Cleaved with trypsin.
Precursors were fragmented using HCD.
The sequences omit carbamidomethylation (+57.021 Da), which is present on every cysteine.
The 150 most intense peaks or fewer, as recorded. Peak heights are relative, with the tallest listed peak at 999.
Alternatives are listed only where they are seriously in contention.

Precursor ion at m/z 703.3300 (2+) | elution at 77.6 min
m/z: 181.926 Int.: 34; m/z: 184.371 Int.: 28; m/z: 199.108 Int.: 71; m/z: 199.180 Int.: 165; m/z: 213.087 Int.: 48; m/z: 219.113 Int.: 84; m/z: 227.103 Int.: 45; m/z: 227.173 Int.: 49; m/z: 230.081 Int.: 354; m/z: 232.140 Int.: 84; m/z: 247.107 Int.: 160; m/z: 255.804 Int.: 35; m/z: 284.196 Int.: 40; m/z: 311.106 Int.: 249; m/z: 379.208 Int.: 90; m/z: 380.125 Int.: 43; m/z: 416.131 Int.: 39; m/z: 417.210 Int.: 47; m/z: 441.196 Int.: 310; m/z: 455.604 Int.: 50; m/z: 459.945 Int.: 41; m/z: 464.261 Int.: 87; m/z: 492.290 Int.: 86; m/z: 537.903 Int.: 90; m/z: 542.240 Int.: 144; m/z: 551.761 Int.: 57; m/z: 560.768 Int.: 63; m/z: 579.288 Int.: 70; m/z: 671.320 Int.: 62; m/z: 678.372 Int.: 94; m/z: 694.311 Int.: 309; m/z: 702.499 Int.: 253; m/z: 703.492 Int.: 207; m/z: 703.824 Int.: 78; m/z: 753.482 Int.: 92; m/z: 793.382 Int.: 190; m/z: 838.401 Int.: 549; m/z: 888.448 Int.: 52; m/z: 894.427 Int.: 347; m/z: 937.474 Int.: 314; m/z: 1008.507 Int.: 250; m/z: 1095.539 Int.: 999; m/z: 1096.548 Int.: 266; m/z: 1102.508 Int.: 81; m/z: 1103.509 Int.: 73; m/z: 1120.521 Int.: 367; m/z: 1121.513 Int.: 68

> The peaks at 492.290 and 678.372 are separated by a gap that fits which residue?
It works out to 186.082, which fits tryptophan (W) (residue mass 186.079).

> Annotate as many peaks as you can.
232.140 y2 +GR, 379.208 y3 +F, 492.290 y4 +L, 678.372 y5 +W, 838.401 y6 +C, 937.474 y7 +V, 1008.507 y8 +A, 1095.539 y9 +S, 311.106 b2 +YM(+15.99), 247.107 b2-64, 380.125 b3-18, 671.320 p-64(2+), 694.311 p-18(2+), 1096.548 y9+i

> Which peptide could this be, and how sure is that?
YM(+15.99)SAVCWLFGR - almost certain, 99%